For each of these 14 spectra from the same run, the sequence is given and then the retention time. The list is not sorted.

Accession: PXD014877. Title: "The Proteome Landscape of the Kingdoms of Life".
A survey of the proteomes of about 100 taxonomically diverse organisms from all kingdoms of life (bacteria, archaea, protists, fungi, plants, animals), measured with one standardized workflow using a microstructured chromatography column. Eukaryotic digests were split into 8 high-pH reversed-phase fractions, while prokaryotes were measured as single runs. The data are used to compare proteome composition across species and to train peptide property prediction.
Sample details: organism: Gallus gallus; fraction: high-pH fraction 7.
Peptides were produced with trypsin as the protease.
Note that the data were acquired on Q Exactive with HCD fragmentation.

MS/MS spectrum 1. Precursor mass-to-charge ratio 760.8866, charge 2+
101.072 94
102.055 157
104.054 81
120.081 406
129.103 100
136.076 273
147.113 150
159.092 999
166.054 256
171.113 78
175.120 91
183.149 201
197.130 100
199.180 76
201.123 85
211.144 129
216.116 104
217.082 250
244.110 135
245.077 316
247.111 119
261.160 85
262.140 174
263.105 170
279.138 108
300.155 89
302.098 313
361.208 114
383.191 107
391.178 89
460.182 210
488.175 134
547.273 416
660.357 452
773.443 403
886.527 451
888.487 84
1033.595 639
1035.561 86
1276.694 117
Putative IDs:
* DEGWFLILGEVDK (confidence 99%)
Fragment ions:
  102.055 imm. E
  120.081 imm. F
  129.103 y1-H2O
  147.113 y1
  159.092 imm. W
  171.113 internal-LG
  217.082 a2
  244.110 internal-GW
  245.077 b2
  261.160 internal-FL
  262.140 y2
  300.155 internal-LGE
  302.098 b3
  361.208 y3
  391.178 internal-GWF
  460.182 a4
  488.175 b4
  547.273 y5
  660.357 y6
  773.443 y7
  886.527 y8
  1033.595 y9
  1276.694 y11
RT: 175.0 min

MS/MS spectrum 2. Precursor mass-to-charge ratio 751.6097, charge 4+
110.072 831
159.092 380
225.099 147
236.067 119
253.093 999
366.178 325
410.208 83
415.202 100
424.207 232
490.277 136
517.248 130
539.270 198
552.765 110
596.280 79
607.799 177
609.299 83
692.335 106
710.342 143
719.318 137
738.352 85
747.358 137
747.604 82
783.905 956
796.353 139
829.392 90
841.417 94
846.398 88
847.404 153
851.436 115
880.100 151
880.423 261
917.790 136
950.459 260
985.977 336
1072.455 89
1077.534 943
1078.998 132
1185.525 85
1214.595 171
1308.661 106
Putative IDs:
* DHLTAATHWASMDPGVVHPELNGAAYSR (confidence 99%)
Fragment ions:
  110.072 imm. H
  159.092 imm. W
  225.099 a2
  253.093 b2
  366.178 b3
  415.202 b8-H2O²⁺
  424.207 b8²⁺
  490.277 internal-PGVVH
  517.248 b9²⁺
  539.270 y10²⁺
  552.765 b10²⁺
  596.280 b11²⁺
  607.799 y11²⁺
  609.299 b6
  692.335 b7-H2O
  710.342 b7
  719.318 b13²⁺
  738.352 y7
  747.358 p-NH3⁴⁺
  747.604 p-NH3⁴⁺+i
  783.905 y15²⁺
  796.353 b15²⁺
  829.392 b8-H2O
  841.417 y16²⁺
  846.398 y24³⁺
  847.404 b8
  851.436 y8
  880.100 y25³⁺
  917.790 y26³⁺
  950.459 y18²⁺
  985.977 y19²⁺
  1077.534 y10
  1078.998 y20²⁺
  1214.595 y11
RT: 127.9 min

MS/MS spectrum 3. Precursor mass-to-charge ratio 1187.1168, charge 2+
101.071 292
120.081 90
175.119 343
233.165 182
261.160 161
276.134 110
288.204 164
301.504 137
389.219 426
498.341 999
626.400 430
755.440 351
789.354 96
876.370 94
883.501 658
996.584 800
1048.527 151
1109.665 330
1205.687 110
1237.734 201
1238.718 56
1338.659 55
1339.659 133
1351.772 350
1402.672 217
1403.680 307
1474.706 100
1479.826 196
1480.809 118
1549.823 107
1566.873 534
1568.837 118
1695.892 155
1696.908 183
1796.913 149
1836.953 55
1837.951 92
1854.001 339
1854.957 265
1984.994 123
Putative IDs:
* LFQMGTESQNQILQEQPLLR (confidence 99%)
Fragment ions:
  101.071 imm. Q
  120.081 imm. F
  175.119 y1
  233.165 a2
  261.160 b2
  276.134 internal-FQ
  288.204 y2
  389.219 b3
  498.341 y4
  626.400 y5
  755.440 y6
  789.354 b7-H2O
  883.501 y7
  996.584 y8
  1048.527 y18-NH3²⁺
  1109.665 y9
  1237.734 y10
  1351.772 y11
  1479.826 y12
  1549.823 y13-NH3
  1566.873 y13
  1695.892 y14
  1696.908 y14+i
  1836.953 y16-NH3
  1837.951 y16-NH3+i
RT: 165.3 min

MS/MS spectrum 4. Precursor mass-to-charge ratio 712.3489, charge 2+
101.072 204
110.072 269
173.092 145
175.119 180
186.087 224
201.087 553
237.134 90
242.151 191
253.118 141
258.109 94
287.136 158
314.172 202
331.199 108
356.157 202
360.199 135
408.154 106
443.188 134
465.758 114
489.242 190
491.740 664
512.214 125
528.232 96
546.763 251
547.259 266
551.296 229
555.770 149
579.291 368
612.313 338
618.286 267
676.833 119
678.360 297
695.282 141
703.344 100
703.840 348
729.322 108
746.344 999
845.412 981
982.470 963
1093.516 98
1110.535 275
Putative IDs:
* AELQHVQEENAR (confidence 99%)
Fragment ions:
  101.072 imm. Q
  110.072 imm. H
  173.092 a2
  175.119 y1
  186.087 internal-NA
  201.087 b2
  237.134 internal-HV
  242.151 internal-LQ
  258.109 internal-QE
  314.172 b3
  360.199 y3
  489.242 y4
  491.740 y8²⁺
  546.763 y9-H2O²⁺
  547.259 y9-NH3²⁺
  551.296 a5
  555.770 y9²⁺
  579.291 b5
  612.313 y10²⁺
  618.286 y5
  676.833 y11²⁺
  678.360 b6
  703.344 p-H2O²⁺
  703.840 p-NH3²⁺
  729.322 y6-NH3
  746.344 y6
  845.412 y7
  982.470 y8
  1110.535 y9
RT: 33.3 min

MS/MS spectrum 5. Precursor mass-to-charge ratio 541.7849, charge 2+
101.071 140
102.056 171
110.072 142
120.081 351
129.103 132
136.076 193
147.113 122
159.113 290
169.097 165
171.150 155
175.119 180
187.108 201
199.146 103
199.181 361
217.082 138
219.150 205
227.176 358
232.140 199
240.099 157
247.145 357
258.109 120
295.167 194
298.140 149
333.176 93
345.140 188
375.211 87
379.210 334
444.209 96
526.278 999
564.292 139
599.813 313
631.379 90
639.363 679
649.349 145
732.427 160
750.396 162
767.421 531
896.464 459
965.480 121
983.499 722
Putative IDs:
* VSEQIFFGR (confidence 99%)
Fragment ions:
  101.071 imm. Q
  102.056 imm. E
  120.081 imm. F
  159.113 a2
  169.097 b2-H2O
  175.119 y1
  187.108 b2
  217.082 internal-SE
  232.140 y2
  240.099 internal-EQ-H2O
  258.109 internal-EQ
  298.140 b3-H2O
  345.140 internal-SEQ
  379.210 y3
  444.209 b4
  526.278 y4
  639.363 y5
  750.396 y6-NH3
  767.421 y6
  896.464 y7
  965.480 y8-H2O
  983.499 y8
RT: 107.5 min

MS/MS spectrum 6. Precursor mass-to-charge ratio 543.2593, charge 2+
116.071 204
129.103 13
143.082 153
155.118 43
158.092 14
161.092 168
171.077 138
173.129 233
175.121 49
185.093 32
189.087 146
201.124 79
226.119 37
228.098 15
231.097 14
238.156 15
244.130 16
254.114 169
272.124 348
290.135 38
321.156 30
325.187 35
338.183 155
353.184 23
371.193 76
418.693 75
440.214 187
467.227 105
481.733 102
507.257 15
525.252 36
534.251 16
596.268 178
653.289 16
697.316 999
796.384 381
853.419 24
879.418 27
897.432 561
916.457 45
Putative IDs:
* STTVTEEYR (confidence 99%)
Fragment ions:
  158.092 y1-NH3
  161.092 a2
  171.077 b2-H2O
  173.129 internal-TV-CO
  175.121 y1
  189.087 b2
  201.124 internal-TV
  231.097 internal-TE
  272.124 b3-H2O
  290.135 b3
  321.156 y2-NH3
  338.183 y2
  371.193 b4-H2O
  440.214 y7-H2O²⁺
  467.227 y3
  534.251 p-H2O²⁺
  596.268 y4
  697.316 y5
  796.384 y6
  879.418 y7-H2O
  897.432 y7
RT: 39.9 min

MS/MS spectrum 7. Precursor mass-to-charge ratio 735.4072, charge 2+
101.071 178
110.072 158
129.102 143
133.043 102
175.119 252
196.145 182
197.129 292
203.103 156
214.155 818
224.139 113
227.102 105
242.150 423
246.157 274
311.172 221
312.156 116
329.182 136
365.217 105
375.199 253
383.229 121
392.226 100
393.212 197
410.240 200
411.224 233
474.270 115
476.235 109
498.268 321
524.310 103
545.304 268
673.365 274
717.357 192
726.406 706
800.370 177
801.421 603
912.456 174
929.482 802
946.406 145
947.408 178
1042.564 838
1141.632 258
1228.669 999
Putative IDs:
* QISVLQQQAVEAR (confidence 99%)
Fragment ions:
  101.071 a1
  175.119 y1
  214.155 a2
  224.139 b2-H2O
  242.150 b2
  246.157 y2
  311.172 b3-H2O
  312.156 b3-NH3
  329.182 b3
  375.199 y3
  410.240 b4-H2O
  411.224 b4-NH3
  474.270 y4
  498.268 internal-LQQQ
  524.310 b5-NH3
  545.304 y5
  673.365 y6
  726.406 p-H2O²⁺
  801.421 y7
  912.456 y8-NH3
  929.482 y8
  1042.564 y9
  1141.632 y10
  1228.669 y11
RT: 88.8 min

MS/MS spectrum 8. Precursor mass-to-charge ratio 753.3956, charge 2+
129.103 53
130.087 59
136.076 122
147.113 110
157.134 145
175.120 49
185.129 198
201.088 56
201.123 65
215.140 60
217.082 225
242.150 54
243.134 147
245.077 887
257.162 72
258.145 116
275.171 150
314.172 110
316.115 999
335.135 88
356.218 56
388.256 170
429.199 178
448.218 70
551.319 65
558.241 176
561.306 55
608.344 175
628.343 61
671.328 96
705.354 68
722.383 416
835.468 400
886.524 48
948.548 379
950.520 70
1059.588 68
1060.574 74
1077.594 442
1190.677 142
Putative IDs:
* DEALELINGYIQK (confidence 99%)
Fragment ions:
  129.103 y1-H2O
  130.087 y1-NH3
  136.076 imm. Y
  147.113 y1
  157.134 internal-AL-CO
  185.129 internal-AL
  201.088 internal-EA
  215.140 internal-LE-CO
  217.082 a2
  242.150 internal-IQ
  243.134 internal-LE
  245.077 b2
  257.162 y2-H2O
  258.145 y2-NH3
  275.171 y2
  314.172 internal-EAL
  316.115 b3
  335.135 internal-NGY
  356.218 internal-LEL
  388.256 y3
  429.199 b4
  448.218 internal-INGY
  551.319 y4
  558.241 b5
  608.344 y5
  671.328 b6
  705.354 y6-NH3
  722.383 y6
  835.468 y7
  948.548 y8
  1059.588 y9-H2O
  1060.574 y9-NH3
  1077.594 y9
  1190.677 y10
RT: 154.5 min

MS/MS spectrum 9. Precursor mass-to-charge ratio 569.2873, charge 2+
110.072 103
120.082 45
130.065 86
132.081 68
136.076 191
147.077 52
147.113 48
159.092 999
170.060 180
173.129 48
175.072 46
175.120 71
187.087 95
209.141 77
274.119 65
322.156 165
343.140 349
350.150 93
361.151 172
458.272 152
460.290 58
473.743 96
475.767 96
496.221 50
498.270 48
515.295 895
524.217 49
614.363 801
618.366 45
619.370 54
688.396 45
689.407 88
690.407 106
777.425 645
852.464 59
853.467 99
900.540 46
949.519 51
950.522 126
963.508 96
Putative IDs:
* SSWYVGPVSR (confidence 99%)
Fragment ions:
  136.076 imm. Y
  147.077 a2
  159.092 imm. W
  175.072 b2
  175.120 y1
  274.119 internal-SW
  322.156 internal-WY-CO
  343.140 b3-H2O
  350.150 internal-WY
  361.151 b3
  458.272 y4
  473.743 y8-NH3²⁺
  496.221 a4
  498.270 y5-NH3
  515.295 y5
  524.217 b4
  614.363 y6
  777.425 y7
  963.508 y8
RT: 92.8 min

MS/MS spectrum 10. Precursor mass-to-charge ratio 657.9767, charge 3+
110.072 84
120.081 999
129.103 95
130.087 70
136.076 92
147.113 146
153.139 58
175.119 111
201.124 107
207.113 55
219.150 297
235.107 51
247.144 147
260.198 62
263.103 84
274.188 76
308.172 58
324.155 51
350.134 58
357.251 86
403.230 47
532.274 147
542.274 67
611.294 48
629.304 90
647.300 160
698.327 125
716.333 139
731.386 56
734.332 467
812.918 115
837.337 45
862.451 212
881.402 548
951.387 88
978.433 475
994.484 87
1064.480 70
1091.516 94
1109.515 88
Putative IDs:
* HGISFSSFDIFSDEEVR (confidence 99%)
Fragment ions:
  110.072 imm. H
  120.081 imm. F
  175.119 y1
  201.124 internal-IS
  207.113 internal-SF-CO
  235.107 internal-SF
  263.103 internal-FD
  274.188 y2
  308.172 b3
  324.155 y5²⁺
  350.134 internal-SFD
  403.230 y3
  532.274 y4
  542.274 b5
  611.294 b6-H2O
  629.304 b6
  647.300 y5
  698.327 b7-H2O
  716.333 b7
  734.332 y6
  881.402 y7
  978.433 b9
  994.484 y8
  1091.516 b10
  1109.515 y9
RT: 173.2 min

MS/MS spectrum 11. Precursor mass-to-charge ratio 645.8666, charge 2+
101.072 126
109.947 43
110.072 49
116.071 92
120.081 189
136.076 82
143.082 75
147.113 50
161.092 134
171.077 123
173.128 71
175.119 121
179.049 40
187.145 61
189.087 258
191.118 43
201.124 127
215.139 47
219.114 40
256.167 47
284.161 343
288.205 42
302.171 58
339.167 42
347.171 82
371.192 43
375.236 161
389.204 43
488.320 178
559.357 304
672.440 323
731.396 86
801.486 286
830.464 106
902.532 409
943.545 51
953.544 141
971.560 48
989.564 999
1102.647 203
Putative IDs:
* STISTELALSLR (confidence 99%)
Fragment ions:
  161.092 a2
  171.077 b2-H2O
  173.128 internal-IS-CO
  175.119 y1
  187.145 internal-TI-CO
  189.087 b2
  201.124 internal-IS
  215.139 internal-TI
  284.161 b3-H2O
  288.205 y2
  302.171 b3
  371.192 b4-H2O
  375.236 y3
  389.204 b4
  488.320 y4
  559.357 y5
  672.440 y6
  801.486 y7
  902.532 y8
  971.560 y9-H2O
  989.564 y9
  1102.647 y10
Probable second peptide in the scan: FAQIVLQDLDK/2 at m/z 645.36, with y1 147.113, b2 219.114, b3 347.171, y6 731.396, y7 830.464, y8 943.545
RT: 138.2 min

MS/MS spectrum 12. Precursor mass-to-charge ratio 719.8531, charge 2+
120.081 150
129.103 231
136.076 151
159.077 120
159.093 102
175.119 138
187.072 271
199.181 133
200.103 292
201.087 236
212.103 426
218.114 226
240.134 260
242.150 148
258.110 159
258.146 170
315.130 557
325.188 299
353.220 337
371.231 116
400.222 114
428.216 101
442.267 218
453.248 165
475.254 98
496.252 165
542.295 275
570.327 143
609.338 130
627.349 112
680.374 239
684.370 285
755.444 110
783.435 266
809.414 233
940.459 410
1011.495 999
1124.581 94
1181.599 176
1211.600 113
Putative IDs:
* DAAGIAMEAISYAR (confidence 99%)
Fragment ions:
  136.076 imm. Y
  159.077 a2
  175.119 y1
  187.072 b2
  200.103 internal-AAG
  201.087 internal-EA
  242.150 internal-AGI
  258.110 b3
  315.130 b4
  400.222 a5
  428.216 b5
  496.252 y4
  609.338 y5
  680.374 y6
  809.414 y7
  940.459 y8
  1011.495 y9
  1124.581 y10
  1181.599 y11
RT: 151.0 min

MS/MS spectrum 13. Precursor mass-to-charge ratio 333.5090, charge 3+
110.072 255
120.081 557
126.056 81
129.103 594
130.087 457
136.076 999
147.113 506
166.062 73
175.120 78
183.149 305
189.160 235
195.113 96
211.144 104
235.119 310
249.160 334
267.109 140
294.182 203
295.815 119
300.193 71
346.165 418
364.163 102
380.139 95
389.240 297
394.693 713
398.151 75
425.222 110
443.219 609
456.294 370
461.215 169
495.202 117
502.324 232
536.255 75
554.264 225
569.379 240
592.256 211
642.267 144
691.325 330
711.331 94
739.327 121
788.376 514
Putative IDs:
* IPPHEMFK (confidence 99%)
Fragment ions:
  110.072 imm. H
  120.081 imm. F
  129.103 y1-H2O
  130.087 y1-NH3
  147.113 y1
  183.149 a2
  195.113 internal-PP
  211.144 b2
  235.119 internal-PH
  267.109 internal-HE
  294.182 y2
  295.815 y7³⁺
  346.165 y5²⁺
  364.163 internal-PHE
  380.139 internal-HEM-H2O
  394.693 y6²⁺
  398.151 internal-HEM
  425.222 y3
  443.219 y7²⁺
  461.215 internal-PPHE
  495.202 internal-PHEM
  536.255 y4-H2O
  554.264 y4
  592.256 internal-PPHEM
  642.267 internal-PHEMF
  691.325 y5
  739.327 internal-PPHEMF
  788.376 y6
RT: 57.9 min

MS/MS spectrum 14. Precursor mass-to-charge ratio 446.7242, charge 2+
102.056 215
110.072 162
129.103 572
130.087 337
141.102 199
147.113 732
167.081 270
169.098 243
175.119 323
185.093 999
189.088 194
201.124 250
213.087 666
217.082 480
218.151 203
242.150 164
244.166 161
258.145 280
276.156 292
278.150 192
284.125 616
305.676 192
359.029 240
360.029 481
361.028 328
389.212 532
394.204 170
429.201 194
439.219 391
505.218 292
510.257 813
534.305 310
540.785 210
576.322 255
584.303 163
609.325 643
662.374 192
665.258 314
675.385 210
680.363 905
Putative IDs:
* DPAVAYEK (confidence 99%)
Fragment ions:
  102.056 imm. E
  129.103 y1-H2O
  130.087 y1-NH3
  141.102 internal-PA-CO
  147.113 y1
  169.098 internal-PA
  185.093 a2
  213.087 b2
  242.150 internal-AVA
  258.145 y2-H2O
  276.156 y2
  284.125 b3
  389.212 y7²⁺
  439.219 y3
  510.257 y4
  609.325 y5
  680.363 y6
RT: 41.3 min